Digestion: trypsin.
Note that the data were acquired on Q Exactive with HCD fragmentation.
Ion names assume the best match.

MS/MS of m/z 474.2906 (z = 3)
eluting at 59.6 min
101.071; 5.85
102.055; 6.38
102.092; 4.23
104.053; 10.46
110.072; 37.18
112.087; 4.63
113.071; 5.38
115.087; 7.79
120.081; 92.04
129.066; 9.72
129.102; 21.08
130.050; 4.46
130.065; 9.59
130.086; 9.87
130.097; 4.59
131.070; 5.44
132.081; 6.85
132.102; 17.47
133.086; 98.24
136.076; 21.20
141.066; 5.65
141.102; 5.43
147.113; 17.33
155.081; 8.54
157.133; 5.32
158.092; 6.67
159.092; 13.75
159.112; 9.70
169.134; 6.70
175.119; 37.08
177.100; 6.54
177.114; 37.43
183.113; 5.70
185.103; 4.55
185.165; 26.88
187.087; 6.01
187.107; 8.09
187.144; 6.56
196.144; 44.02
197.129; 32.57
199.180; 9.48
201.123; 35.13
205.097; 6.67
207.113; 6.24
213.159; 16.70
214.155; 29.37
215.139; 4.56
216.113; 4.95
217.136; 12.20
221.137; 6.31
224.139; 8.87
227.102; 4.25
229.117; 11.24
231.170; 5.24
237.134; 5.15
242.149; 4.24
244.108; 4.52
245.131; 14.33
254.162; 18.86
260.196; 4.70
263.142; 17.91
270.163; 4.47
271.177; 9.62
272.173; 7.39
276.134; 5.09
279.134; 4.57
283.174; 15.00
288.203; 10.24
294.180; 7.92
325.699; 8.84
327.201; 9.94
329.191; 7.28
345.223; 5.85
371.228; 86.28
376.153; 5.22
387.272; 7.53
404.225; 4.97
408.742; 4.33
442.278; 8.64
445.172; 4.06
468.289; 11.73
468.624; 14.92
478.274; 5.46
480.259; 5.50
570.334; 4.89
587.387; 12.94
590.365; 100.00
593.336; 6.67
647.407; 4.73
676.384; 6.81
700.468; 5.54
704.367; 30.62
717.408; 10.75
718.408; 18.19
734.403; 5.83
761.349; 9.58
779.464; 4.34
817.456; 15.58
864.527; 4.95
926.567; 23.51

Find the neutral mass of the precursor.
First m/z − 1.00728, then × 3: 1419.850 Da.

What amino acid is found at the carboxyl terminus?
The residue is arginine (R).

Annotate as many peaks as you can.
y1 +R 175.119 | y2 +I 288.203 | y3 +V 387.272 | y5 +IS 587.387 | y6 +L 700.468 | y8 +PE 926.567 | y10++ +PR 590.365 | b2 +QL 242.149 | y1-NH3 158.092 | y2-NH3 271.177 | b2-H2O 224.139 | b4-NH3 478.274 | b6-NH3 704.367 | b7-NH3 817.456 | b7-H2O++ 408.742 | a1 101.071 | a2 214.155 | prec-H2O+++ 468.289 | int(PRPE) 480.259 | int(PRPEL) 593.336 | Imm-E 102.055 | Imm-R-NH3 112.087 | prec-H2O+++ iso1 468.624

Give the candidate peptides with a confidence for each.
QLPRPELISVIR
How sure: 99%